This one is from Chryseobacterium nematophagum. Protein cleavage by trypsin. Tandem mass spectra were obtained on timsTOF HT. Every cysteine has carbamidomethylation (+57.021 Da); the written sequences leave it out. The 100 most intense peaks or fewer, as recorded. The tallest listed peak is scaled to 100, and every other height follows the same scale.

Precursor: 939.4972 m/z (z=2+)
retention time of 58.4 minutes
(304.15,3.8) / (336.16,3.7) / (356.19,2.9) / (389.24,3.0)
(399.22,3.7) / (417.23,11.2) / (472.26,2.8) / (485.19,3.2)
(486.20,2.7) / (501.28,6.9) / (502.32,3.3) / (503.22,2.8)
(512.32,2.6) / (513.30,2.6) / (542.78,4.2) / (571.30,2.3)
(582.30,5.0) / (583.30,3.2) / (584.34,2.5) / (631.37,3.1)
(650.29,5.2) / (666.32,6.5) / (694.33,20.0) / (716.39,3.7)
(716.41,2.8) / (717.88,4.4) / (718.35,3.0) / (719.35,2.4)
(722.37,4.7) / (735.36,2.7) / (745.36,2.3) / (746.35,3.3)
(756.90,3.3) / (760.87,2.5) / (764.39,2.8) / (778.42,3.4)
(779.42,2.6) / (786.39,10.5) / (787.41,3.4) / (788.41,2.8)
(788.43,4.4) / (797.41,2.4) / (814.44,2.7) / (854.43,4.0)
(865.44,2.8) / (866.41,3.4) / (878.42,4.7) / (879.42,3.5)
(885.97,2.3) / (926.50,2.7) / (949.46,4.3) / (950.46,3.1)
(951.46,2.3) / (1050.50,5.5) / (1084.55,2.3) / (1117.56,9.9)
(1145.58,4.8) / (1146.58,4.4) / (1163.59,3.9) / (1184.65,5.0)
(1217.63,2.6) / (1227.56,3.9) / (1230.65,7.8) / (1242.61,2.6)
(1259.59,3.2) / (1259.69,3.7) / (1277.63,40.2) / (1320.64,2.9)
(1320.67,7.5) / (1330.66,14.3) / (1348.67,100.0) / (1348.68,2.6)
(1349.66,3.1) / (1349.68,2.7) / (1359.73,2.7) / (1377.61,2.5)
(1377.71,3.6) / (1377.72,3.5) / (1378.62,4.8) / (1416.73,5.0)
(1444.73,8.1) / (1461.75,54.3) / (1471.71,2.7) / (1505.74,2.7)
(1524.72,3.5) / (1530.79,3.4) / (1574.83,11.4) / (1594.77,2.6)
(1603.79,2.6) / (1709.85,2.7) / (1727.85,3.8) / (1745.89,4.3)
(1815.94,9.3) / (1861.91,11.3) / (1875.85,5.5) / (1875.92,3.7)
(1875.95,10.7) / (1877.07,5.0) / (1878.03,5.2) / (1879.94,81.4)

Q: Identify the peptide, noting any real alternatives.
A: {"TYAAMRPSATLNAIIDGI": 0.99}

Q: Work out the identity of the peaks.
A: 304.15 (y_3+), 336.16 (b_3+), 399.22 (y_4-H2O+), 417.23 (y_4+), 582.30 (b_11++), 666.32 (b_13-NH3++), 694.33 (b_6+), 722.37 (b_14-H2O++), 878.42 (b_8+), 879.42 (b_8+ 13C), 949.46 (b_9+), 950.46 (b_9+ 13C), 951.46 (b_9+ 13C2), 1050.50 (b_10+), 1145.58 (b_11-H2O+), 1146.58 (b_11-H2O+ 13C), 1163.59 (b_11+), 1184.65 (y_12+), 1277.63 (b_12+), 1320.67 (a_13+), 1330.66 (b_13-H2O+), 1348.67 (b_13+), 1349.66 (b_13+ 13C), 1349.68 (b_13+ 13C), 1444.73 (b_14-NH3+), 1461.75 (b_14+), 1574.83 (b_15+)

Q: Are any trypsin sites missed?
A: No missed cleavages.

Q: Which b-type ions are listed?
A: b3, b6, b8, b9, b10, b11, b12, b13, b14 and b15.

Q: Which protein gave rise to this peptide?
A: Isocitrate dehydrogenase [NADP] (D1631_09375, A0A3M7TF30), residues 722 to 739 (other genes whose proteins hold it: 1).

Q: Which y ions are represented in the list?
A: y3, y4 and y12.